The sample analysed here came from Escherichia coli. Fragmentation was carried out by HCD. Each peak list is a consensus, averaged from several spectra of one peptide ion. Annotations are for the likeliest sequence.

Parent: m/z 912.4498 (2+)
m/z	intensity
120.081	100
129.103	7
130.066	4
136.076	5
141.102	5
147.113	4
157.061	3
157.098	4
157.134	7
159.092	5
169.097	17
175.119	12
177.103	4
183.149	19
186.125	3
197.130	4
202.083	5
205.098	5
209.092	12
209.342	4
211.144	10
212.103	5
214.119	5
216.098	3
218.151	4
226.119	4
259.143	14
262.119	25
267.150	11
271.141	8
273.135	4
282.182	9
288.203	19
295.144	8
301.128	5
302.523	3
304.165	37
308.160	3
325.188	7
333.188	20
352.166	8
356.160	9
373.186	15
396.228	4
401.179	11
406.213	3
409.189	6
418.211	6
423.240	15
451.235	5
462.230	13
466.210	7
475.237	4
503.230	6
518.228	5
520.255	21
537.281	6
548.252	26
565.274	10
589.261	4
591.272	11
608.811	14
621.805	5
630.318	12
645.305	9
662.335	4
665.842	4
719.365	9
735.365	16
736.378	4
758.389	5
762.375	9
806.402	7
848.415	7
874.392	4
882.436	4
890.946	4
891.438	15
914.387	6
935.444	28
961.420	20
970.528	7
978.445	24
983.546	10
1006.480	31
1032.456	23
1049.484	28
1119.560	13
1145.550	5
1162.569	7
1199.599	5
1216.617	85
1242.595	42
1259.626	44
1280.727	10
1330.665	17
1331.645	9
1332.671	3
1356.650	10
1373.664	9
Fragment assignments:
- 175.119: y1 +R
- 333.188: y3 +GT
- 462.230: y4 +E
- 591.272: y5 +E
- 719.365: y6 +K
- 848.415: y7 +E
- 978.445: y8 +S[Carbamyl]
- 1049.484: y9 +A
- 1162.569: y10 +I
- 1259.626: y11 +P
- 630.318: y11^2+
- 1373.664: y12 +N
- 157.098: b2 +VG
- 304.165: b3 +F
- 451.235: b4 +F
- 565.274: b5 +N
- 662.335: b6 +P
- 259.143: y2-17
- 961.420: y8-17
- 1032.456: y9-17
- 1145.550: y10-17
- 1242.595: y11-17
- 621.805: y11-17^2+
- 1356.650: y12-17
- 548.252: b5-17
- 645.305: b6-17
- 758.389: b7-17
- 1216.617: b11-17
- 608.811: b11-17^2+
- 129.103: a2
- 423.240: a4
- 537.281: a5
- 177.103: internal GF-28
- 183.149: internal PI-28
- 202.083: internal AS[Carbamyl]
- 205.098: internal GF
- 211.144: internal PI
- 212.103: internal NP
- 262.119: internal FN
- 267.150: internal FF-28
- 282.182: internal PIA
- 295.144: internal FF
- 325.188: internal NPI
- 352.166: internal GFF
- 396.228: internal NPIA
- 409.189: internal FFN
- 466.210: internal GFFN
- 120.081: immonium F
Likeliest peptide: VGFFNPIAS[Carbamyl]EKEEGTR (prob. 99%)
Modifications: carbamylation on S9 | Cleavages seen: 13 of 15 | Source protein: Small ribosomal subunit protein bS16 (rpsP, P0A7T3) | Residues: 36-51 | Taxon: Escherichia coli | Residues whose order the peaks leave open: V1-G2, G14-T15